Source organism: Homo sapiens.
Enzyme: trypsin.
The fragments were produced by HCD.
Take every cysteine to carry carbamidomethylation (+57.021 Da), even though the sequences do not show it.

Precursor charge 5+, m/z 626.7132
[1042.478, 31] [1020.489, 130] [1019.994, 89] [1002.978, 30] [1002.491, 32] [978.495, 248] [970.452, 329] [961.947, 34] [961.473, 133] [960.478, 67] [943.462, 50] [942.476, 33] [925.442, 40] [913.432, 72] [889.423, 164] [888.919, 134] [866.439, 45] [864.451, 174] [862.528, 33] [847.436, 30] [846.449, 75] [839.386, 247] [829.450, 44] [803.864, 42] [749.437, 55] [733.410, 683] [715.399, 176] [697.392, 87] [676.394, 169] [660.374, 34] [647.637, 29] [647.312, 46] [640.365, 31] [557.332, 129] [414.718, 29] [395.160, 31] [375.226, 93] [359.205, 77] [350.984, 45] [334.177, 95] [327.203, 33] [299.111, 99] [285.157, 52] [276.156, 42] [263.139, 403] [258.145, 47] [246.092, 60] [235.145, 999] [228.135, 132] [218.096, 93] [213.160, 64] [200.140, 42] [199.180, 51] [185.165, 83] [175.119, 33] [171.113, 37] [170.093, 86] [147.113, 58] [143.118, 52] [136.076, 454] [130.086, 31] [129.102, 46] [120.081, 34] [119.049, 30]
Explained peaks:
147.113	y1
276.156	y2
375.226	y3
676.394	y6
733.410	y7
864.451	y8
978.495	y9
263.139	b2
334.177	b3
660.374	b6
913.432	b17++
970.452	b18++
1019.994	b19++
129.102	y1-H2O
130.086	y1-NH3
258.145	y2-H2O
557.332	y5-H2O
715.399	y7-H2O
846.449	y8-H2O
960.478	y9-H2O
961.473	y9-NH3
961.947	b18-NH3++
235.145	a2
143.118	int. VA-CO
171.113	int. VA
185.165	int. VL-CO
200.140	int. NL-CO
213.160	int. VL
218.096	int. NM-CO
228.135	int. NL
246.092	int. NM
285.157	int. AVN
327.203	int. VNL
136.076	Y immonium
1020.489	b19++ isotope
Sequences that fit:
#1 YVAVNLATSHPHYDEAGNVLNMGTSIVEK: 90%
PTMs: none
Elemental formula: C137H213N37O45S
Precursor mass error: +1.9 ppm
Matched intensity: 76%
Backbone bonds with an ion: 13 of 28
Source protein: Beta,beta-carotene 15,15'-dioxygenase (BCO1, Q9HAY6)
Location: 163-191
Organism: Homo sapiens
Order taken from the database: Y1-V2, V4-L6, A7-G17, T24-I26